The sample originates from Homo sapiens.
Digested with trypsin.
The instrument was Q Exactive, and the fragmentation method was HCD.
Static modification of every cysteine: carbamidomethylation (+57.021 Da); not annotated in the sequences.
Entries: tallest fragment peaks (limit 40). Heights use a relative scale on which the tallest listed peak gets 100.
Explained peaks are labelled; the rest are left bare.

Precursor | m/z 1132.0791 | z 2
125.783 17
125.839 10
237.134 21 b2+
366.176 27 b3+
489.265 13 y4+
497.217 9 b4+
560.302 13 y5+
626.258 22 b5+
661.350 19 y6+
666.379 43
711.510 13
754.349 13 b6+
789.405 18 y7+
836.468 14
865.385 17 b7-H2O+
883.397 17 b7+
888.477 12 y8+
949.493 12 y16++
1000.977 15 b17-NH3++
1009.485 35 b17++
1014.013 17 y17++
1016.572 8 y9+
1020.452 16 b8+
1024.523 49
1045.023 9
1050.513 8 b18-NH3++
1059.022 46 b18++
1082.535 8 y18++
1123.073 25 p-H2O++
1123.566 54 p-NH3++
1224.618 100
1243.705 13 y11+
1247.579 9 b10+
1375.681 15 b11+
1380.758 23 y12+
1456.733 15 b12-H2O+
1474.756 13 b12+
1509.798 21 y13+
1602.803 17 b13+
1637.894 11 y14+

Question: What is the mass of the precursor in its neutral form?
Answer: Taking the proton mass 1.00728 off the m/z and then multiplying by 2 gives 2262.144 Da.

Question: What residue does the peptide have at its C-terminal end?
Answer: Lysine [K].

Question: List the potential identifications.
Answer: VHEMEKEHLNKVQTANEVK, 99%

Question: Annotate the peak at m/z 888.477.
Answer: m/z 888.477 is identified as y8+, representing the last 8 residues (VQTANEVK), charge 1+.

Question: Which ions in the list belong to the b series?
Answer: b2, b3, b4, b5, b6, b7, b8, b10, b11, b12, b13, b17 and b18.

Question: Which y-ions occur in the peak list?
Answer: y4, y5, y6, y7, y8, y9, y11, y12, y13, y14, y16, y17 and y18.